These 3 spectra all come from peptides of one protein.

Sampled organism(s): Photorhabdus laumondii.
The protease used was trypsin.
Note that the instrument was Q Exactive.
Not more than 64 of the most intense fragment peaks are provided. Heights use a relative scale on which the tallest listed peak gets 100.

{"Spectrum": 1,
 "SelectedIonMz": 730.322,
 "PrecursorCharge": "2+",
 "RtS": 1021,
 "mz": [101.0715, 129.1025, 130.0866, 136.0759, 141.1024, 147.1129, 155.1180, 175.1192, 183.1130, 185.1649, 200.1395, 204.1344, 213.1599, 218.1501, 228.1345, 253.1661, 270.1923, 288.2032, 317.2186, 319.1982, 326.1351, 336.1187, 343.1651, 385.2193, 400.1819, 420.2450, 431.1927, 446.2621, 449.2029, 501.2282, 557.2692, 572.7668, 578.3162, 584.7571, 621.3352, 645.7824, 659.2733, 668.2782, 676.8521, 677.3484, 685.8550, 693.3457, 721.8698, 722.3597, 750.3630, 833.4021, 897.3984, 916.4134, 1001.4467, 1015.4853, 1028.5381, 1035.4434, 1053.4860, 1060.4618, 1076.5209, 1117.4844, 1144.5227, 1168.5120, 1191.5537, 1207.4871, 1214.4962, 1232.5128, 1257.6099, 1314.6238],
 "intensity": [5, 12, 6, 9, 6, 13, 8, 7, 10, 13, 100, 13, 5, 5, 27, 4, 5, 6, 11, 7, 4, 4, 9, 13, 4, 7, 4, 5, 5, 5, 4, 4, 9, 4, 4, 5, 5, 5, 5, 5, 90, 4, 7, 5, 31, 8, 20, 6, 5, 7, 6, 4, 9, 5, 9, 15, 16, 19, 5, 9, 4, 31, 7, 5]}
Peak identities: {"147.1129": "y1", "218.1501": "y2", "319.1982": "y3", "420.2450": "y4", "578.3162": "y6", "693.3457": "y7", "750.3630": "y8", "897.3984": "y9", "449.2029": "y9^2", "1060.4618": "y10", "1117.4844": "y11", "1232.5128": "y12", "228.1345": "b2", "343.1651": "b3", "400.1819": "b4", "129.1025": "y1-H2O", "130.0866": "y1-NH3", "833.4021": "y9-CH4SO", "1053.4860": "y11-CH4SO", "1168.5120": "y12-CH4SO", "1214.4962": "y12-H2O", "326.1351": "b3-NH3", "200.1395": "a2", "336.1187": "internal DGY", "136.0759": "immonium Y"}
ID: NIDGYM(ox)GDSATTAK 99%

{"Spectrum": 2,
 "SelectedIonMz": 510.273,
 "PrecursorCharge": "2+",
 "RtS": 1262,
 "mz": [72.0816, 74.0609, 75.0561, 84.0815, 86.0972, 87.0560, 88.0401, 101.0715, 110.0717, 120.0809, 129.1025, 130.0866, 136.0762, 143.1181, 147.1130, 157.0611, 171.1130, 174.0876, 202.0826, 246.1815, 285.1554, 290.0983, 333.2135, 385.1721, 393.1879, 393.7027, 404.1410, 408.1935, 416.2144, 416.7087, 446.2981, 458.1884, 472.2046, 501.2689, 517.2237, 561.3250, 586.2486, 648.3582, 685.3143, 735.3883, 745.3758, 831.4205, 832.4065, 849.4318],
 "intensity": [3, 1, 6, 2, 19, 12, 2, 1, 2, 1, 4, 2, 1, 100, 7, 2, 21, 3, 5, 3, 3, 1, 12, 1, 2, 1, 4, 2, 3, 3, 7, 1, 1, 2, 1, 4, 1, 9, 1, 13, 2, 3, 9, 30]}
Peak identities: {"147.1130": "y1", "246.1815": "y2", "333.2135": "y3", "446.2981": "y4", "561.3250": "y5", "648.3582": "y6", "735.3883": "y7", "849.4318": "y8", "171.1130": "b2", "285.1554": "b3", "129.1025": "y1-H2O", "130.0866": "y1-NH3", "831.4205": "y8-H2O", "832.4065": "y8-NH3", "416.2144": "y8-H2O^2", "416.7087": "y8-NH3^2", "143.1181": "a2", "501.2689": "parent-H2O^2", "174.0876": "internal NS-CO", "202.0826": "internal NS", "290.0983": "internal SSD", "404.1410": "internal NSSD", "72.0816": "immonium V", "84.0815": "immonium K-NH3", "86.0972": "immonium L/I", "87.0560": "immonium N", "88.0401": "immonium D"}
ID: GINSSDISVK 99%

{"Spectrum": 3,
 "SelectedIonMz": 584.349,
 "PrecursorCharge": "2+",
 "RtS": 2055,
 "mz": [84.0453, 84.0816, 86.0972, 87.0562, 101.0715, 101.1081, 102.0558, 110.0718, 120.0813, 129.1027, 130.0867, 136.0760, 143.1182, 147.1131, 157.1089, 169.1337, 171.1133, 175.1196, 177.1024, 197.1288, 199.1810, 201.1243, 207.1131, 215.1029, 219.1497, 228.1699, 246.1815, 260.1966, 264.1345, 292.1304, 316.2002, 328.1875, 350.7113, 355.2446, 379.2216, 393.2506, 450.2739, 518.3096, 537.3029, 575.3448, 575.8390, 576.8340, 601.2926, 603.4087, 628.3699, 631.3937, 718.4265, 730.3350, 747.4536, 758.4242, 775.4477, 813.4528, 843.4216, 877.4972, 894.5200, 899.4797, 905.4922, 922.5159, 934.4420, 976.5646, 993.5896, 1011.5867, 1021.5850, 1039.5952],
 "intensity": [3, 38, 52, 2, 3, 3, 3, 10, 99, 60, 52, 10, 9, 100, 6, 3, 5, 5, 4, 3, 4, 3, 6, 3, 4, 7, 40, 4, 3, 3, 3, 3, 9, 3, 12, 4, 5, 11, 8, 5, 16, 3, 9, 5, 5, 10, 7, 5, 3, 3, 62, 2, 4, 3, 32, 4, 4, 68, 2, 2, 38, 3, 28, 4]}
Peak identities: {"147.1131": "y1", "246.1815": "y2", "393.2506": "y3", "450.2739": "y4", "537.3029": "y5", "813.4528": "y7", "1011.5867": "y9", "355.2446": "b3", "518.3096": "b4", "631.3937": "b5", "316.2002": "b5^2", "718.4265": "b6", "775.4477": "b7", "922.5159": "b8", "1021.5850": "b9", "129.1027": "y1-H2O", "130.0867": "y1-NH3", "228.1699": "y2-H2O", "350.7113": "b6-H2O^2", "758.4242": "b7-NH3", "379.2216": "b7-H2O^2", "905.4922": "b8-NH3", "747.4536": "a7", "894.5200": "a8", "993.5896": "a9", "575.3448": "parent-H2O^2", "575.8390": "parent-NH3^2", "201.1243": "internal IS", "292.1304": "internal SGF", "84.0816": "immonium K-NH3", "86.0972": "immonium L/I", "101.1081": "immonium K", "120.0813": "immonium F", "136.0760": "immonium Y"}
ID: RVVYISGFVK 99%

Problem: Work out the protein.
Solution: BON domain-containing protein (GPY51_19790, A0A6L9JS75).

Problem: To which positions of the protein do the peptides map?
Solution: NIDGYMGDSATTAK (51-64), GINSSDISVK (74-83), RVVYISGFVK (87-96).

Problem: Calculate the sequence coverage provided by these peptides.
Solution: Coverage by residue: 34 of 125 (27%).